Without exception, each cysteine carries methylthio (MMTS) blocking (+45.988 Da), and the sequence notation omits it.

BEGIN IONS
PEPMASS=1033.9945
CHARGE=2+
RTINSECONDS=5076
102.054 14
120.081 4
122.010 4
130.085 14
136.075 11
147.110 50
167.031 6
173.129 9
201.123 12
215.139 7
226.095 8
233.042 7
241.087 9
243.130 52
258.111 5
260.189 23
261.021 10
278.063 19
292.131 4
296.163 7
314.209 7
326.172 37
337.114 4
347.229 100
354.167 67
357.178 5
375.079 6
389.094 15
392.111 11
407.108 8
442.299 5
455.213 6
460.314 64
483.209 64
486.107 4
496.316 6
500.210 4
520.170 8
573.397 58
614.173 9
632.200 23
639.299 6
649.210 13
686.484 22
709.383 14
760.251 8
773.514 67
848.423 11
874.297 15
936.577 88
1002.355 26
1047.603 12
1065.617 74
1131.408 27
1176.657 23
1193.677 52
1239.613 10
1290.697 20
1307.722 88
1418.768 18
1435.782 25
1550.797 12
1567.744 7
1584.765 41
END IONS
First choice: (pyro)-QEIECQNQEYSLLLSIK
Estimated probability: 99%
Molecular formula: C89H143N21O31S2 | Precursor mass error: +2.1 ppm | Intensity explained: 82% | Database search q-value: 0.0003 | Protein: Keratin, type I cytoskeletal 9 (KRT9, P35527) | Location: 428-444 | Species: Homo sapiens | Precursor neutral mass: 2065.974 Da
Marked peaks:
immonium E 102.05
y1-NH3 130.09
immonium Y 136.08
y1 147.11
internal SL-CO 173.13
internal SL 201.12
internal QE 258.11
internal CQ 278.06
internal SLL 314.21
a3 326.17
y3 347.23
b3 354.17
internal ECQ-H2O 389.09
internal ECQ 407.11
y4-H2O 442.30
a4 455.21
y4 460.31
b4 483.21
internal QNQE 500.21
y5 573.40
b5 632.20
y6 686.48
y12-H2O^2 709.38
y7 773.51
y8 936.58
b8 1002.36
y9-H2O 1047.60
y9 1065.62
b9 1131.41
y10-NH3 1176.66
y10 1193.68
y11-NH3 1290.70
y11 1307.72
y12-NH3 1418.77
y12 1435.78
y13-NH3 1567.74
y13 1584.77

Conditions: The sample was taken from Saccharomyces cerevisiae. Proteolysis was carried out with trypsin. Mass spectrometer: Q Exactive.